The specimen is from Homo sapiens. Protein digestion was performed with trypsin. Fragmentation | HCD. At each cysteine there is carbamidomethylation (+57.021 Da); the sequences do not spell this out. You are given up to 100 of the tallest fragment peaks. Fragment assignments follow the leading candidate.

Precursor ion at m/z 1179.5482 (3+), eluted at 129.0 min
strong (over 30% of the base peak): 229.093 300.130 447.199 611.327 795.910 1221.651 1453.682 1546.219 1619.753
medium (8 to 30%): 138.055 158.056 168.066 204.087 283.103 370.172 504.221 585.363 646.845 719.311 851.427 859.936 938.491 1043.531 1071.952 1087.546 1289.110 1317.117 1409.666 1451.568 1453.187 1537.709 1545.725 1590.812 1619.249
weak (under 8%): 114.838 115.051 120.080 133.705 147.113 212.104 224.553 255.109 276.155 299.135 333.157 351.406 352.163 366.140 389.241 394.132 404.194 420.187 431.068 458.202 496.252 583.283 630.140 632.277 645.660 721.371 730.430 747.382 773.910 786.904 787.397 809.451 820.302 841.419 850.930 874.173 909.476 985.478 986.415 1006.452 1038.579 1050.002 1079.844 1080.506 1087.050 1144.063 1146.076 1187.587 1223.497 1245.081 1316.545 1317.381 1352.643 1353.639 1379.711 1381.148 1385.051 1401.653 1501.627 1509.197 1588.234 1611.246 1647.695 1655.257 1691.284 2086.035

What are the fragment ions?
[(115.051, "internal GG"), (120.080, "Imm-F"), (147.113, "y1"), (158.056, "b1"), (212.104, "internal PN"), (229.093, "b2"), (276.155, "y2"), (283.103, "b3-NH3"), (299.135, "internal NSP"), (300.130, "b3"), (333.157, "internal FGQ"), (370.172, "internal PNSA"), (389.241, "y3"), (404.194, "internal AFGQ"), (420.187, "internal FGQS"), (447.199, "b4"), (496.252, "internal PGNVQ"), (504.221, "b5"), (585.363, "y5"), (611.327, "y11++"), (632.277, "b6"), (646.845, "y12++"), (719.311, "b7"), (747.382, "y14++"), (786.904, "y15-H2O++"), (787.397, "y15-NH3++"), (795.910, "y15++"), (809.451, "y7"), (850.930, "y16-H2O++"), (851.427, "y16-NH3++"), (859.936, "y16++"), (909.476, "y17++"), (938.491, "y8"), (1043.531, "y20++"), (1079.844, "y33+++"), (1087.050, "y21++"), (1087.546, "y21++ isotope"), (1144.063, "y22++"), (1187.587, "y23++"), (1221.651, "y11"), (1317.117, "y26++"), (1352.643, "y27++"), (1379.711, "y13"), (1381.148, "y28++"), (1409.666, "y29++"), (1451.568, "b16"), (1453.187, "y30++"), (1453.682, "y30++ isotope"), (1545.725, "y32++"), (1546.219, "y32++ isotope"), (1590.812, "y15"), (1619.249, "y33++"), (1619.753, "y33++ isotope"), (2086.035, "y20")]

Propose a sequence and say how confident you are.
[+43.0058]-NAAFGQSGGAGSDSNSPGNVQPNSAPSVESHPVLEK
Estimated confidence: 0.99